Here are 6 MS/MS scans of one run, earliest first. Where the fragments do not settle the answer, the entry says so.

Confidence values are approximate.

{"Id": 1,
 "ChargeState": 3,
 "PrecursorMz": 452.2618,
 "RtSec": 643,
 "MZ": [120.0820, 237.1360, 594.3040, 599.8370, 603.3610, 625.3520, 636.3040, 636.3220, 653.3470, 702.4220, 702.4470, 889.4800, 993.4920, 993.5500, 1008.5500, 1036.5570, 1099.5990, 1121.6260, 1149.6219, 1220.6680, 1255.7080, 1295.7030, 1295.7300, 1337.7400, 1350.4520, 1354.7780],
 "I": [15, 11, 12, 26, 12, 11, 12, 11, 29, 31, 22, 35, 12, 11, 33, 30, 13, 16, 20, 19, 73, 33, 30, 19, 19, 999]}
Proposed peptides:
1) RPGRGEPRFIAV (tentative, 60%)
Explained peaks: 120.08 is F immonium | 237.14 is b2-NH3 | 599.84 is y11 2+ | 625.35 is a6 | 636.32 is b6-NH3 | 653.35 is b6 | 702.42 is y6 | 889.48 is b8-NH3 | 1036.56 is b9-NH3 | 1149.62 is b10-NH3 | 1220.67 is b11-NH3 | 1354.78 is parent

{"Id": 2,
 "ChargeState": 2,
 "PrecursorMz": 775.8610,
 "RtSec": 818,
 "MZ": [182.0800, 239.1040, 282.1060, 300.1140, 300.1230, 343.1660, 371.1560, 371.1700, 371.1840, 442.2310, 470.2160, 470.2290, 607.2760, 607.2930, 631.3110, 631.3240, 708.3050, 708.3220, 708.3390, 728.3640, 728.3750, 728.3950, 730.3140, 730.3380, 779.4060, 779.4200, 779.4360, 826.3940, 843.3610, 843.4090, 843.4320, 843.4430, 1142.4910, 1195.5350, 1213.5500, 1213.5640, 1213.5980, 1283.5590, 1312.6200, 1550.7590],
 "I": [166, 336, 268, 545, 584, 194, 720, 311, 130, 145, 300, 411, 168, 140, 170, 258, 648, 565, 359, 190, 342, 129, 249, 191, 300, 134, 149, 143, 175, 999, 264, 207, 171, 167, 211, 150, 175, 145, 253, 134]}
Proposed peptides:
1) DPKM(+15.99)NGALPSDAVGY (fairly confident, 90%)
Explained peaks: 182.08 is y1 | 239.10 is y2 | 371.16 is int. PSDA | 470.22 is b4-H2O | 607.28 is b12 2+ | 708.32 is y7 | 730.31 is b7 | 779.41 is b8-CH4SO | 843.41 is b8 | 1195.54 is b12-H2O | 1213.55 is b12 | 1312.62 is b13

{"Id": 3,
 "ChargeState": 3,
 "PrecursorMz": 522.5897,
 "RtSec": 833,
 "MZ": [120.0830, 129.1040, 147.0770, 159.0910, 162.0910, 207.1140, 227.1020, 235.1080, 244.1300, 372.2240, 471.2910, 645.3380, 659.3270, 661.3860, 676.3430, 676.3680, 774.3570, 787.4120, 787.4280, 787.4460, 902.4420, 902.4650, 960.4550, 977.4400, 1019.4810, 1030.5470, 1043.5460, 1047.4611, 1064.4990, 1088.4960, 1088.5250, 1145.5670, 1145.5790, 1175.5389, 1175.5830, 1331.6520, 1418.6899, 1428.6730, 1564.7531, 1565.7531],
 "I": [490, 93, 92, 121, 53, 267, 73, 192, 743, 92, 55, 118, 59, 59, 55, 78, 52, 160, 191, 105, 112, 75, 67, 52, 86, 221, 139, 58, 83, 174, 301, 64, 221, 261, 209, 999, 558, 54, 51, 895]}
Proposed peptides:
1) FSWDSRAACAVKPQ (confident, 99%)
Explained peaks: 120.08 is F immonium | 147.08 is y1 | 159.09 is W immonium | 207.11 is a2 | 227.10 is y2-NH3 | 235.11 is b2 | 244.13 is y2 | 372.22 is y3 | 471.29 is y4 | 645.34 is y6 | 787.41 is y8 | 1030.55 is y10 | 1145.58 is y11 | 1331.65 is y12 | 1418.69 is y13 | 1565.75 is parent

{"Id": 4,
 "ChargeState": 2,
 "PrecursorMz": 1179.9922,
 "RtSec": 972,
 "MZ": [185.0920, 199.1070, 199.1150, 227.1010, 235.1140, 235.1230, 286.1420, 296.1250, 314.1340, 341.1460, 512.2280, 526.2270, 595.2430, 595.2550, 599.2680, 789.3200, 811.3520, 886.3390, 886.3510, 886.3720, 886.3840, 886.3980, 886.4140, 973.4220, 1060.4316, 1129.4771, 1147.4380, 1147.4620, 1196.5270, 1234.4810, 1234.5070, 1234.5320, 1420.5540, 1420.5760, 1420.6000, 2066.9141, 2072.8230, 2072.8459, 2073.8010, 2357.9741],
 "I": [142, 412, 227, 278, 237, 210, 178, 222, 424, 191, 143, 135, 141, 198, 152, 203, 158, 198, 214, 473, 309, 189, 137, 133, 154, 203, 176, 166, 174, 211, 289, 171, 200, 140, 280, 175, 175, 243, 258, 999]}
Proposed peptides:
1) TPSPESPDQWSSSSPHSASDWS (confident, 99%)
Explained peaks: 199.11 is b2 | 286.14 is b3 | 296.13 is int. SPE-H2O | 314.13 is int. SPE | 341.15 is int. PDQ | 512.23 is b5 | 599.27 is b6 | 789.32 is y7 | 811.35 is b8 | 886.37 is y8 | 1060.43 is y10 | 1129.48 is y21 2+ | 1147.46 is y11 | 1234.51 is y12 | 1420.58 is y13 | 2073.80 is y19

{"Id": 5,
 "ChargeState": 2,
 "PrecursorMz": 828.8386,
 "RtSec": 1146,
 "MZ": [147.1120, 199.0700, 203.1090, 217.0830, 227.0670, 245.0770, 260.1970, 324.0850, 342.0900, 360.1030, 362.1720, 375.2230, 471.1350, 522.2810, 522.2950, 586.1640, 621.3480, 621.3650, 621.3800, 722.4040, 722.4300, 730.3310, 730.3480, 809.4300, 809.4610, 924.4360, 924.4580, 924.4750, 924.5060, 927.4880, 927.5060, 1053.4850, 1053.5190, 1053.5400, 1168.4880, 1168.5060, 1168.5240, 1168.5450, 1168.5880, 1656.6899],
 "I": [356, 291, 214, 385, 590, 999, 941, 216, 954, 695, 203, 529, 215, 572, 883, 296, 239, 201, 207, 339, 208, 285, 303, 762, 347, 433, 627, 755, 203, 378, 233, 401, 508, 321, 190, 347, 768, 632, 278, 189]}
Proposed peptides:
1) EDDEDEDSTVFDIK (confident, 99%)
Explained peaks: 147.11 is y1 | 217.08 is a2 | 227.07 is b2-H2O | 245.08 is b2 | 260.20 is y2 | 342.09 is b3-H2O | 360.10 is b3 | 362.17 is int. VFD | 375.22 is y3 | 471.14 is b4-H2O | 522.30 is y4 | 586.16 is b5-H2O | 621.37 is y5 | 722.40 is y6 | 809.43 is y7 | 924.48 is y8 | 1053.52 is y9 | 1168.55 is y10

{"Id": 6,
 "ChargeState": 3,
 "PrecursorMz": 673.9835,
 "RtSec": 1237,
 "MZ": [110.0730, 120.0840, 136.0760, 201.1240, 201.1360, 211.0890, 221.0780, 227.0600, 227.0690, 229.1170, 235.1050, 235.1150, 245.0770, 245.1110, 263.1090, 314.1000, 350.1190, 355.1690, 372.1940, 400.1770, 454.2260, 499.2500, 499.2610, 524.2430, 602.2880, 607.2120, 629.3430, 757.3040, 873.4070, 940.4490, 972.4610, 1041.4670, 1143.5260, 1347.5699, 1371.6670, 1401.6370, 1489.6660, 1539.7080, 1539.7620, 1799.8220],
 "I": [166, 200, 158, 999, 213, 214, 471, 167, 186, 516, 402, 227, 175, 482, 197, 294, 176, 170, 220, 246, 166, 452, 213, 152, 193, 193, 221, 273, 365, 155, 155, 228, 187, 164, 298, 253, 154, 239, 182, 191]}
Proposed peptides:
1) DLGNVTADKDGVADVSIEDS (fairly confident, 90%)
Explained peaks: 201.12 is a2 | 221.08 is y2 | 229.12 is b2 | 350.12 is y3 | 400.18 is b4 | 499.25 is b5 | 1539.71 is b16-H2O

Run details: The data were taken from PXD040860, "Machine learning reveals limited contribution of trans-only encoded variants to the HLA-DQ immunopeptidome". The sample is from Homo sapiens. Sample details: run type: fraction series; strain: IHW09090; material: HLA-homozygous B lymphoblastoid cells; medium: RPMI with 15% fetal bovine serum and sodium pyruvate; extract: HLA-DQ-bound peptides (SPVL3 antibody affinity eluate); fraction: RP-HPLC fraction 20. Keep in mind that nobody digested this sample with a protease before measuring it. The mass spectrometer was TripleTOF 5600.